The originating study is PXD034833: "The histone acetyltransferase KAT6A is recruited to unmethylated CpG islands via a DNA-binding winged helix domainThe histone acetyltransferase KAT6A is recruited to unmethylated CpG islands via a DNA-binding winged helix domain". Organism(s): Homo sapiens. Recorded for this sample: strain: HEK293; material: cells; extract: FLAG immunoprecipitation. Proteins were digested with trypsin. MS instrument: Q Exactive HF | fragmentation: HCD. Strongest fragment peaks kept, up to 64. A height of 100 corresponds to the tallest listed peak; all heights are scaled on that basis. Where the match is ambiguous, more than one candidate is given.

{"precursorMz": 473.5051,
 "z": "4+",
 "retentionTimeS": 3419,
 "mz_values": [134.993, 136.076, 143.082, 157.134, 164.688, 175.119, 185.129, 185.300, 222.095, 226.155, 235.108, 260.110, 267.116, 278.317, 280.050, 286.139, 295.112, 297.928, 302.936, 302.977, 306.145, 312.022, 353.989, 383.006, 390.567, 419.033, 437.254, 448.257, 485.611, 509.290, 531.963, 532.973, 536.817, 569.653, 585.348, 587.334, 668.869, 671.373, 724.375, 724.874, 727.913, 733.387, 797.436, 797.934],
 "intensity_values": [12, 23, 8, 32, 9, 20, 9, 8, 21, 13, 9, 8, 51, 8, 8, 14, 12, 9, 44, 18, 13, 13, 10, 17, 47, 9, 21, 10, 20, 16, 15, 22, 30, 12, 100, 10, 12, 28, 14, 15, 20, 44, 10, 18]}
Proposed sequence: MYAALGDPKAPGLGAFRR
Estimated probability: 0.99
Alternatives: -
PTMs: none; Chemical formula: C85H135N25O22S; Precursor mass error: -1.1 ppm; Bond coverage: 8 of 17; Protein: DNA-dependent protein kinase catalytic subunit (PRKDC, P78527)
Marked peaks:
Y immonium	136.076
internal AA	143.082
internal AL-CO	157.134
y1	175.119
internal AL	185.129
internal PK	226.155
internal YA	235.108
a2	267.116
internal LGD	286.139
b2	295.112
internal YAA	306.145
y11^3	390.567
y8^2	437.254
y14^3	485.611
y15^3	509.290
y16^3	532.973
y10^2	536.817
y11^2	585.348
y13^2	671.373
y14^2	727.913